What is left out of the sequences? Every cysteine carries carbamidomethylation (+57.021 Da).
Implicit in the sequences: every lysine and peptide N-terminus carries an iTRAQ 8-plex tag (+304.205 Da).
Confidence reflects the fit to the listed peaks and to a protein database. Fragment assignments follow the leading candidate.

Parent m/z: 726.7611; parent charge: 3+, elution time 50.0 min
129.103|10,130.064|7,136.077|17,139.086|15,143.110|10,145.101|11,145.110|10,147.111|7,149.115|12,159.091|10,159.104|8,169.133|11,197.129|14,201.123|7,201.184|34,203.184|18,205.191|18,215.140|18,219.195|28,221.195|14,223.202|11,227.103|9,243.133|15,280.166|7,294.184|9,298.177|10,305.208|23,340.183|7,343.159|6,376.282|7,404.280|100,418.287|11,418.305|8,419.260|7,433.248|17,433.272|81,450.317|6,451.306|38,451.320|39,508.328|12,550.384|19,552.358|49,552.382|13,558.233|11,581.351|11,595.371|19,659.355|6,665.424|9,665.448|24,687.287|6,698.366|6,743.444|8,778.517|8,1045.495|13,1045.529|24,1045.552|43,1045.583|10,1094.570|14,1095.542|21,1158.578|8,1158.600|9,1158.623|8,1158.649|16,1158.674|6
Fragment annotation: 451.32 (y1 +K); 552.36 (y2 +T); 665.45 (y3 +I); 433.27 (b1 +Q); 659.36 (b3 +PE); 1045.55 (b7); 1158.62 (b8 +I); 340.18 (PEL internal)
Call: QPELTDGILEIITK (prob. 0.99)
PTMs: only the fixed ones; Elemental formula: C84[13C]14H168N22[15N]2O30; Calculated monoisotopic mass: 2177.2769 Da; Protein: Tetratricopeptide repeat domain 39A (TTC39A, A0ABI7ZGD1); Residues: 541-554; Taxon: Felis catus; Observed mass: 2177.261 Da; Order taken from the database: P2-E3, L4-G7, L9-I11

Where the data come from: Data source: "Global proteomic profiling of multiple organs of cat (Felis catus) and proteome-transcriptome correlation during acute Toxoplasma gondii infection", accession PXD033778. Sample species: Felis catus. Recorded for this sample: time: 7 days post-infection. Proteins were subjected to digestion with trypsin. Instrument of acquisition: TripleTOF 5600.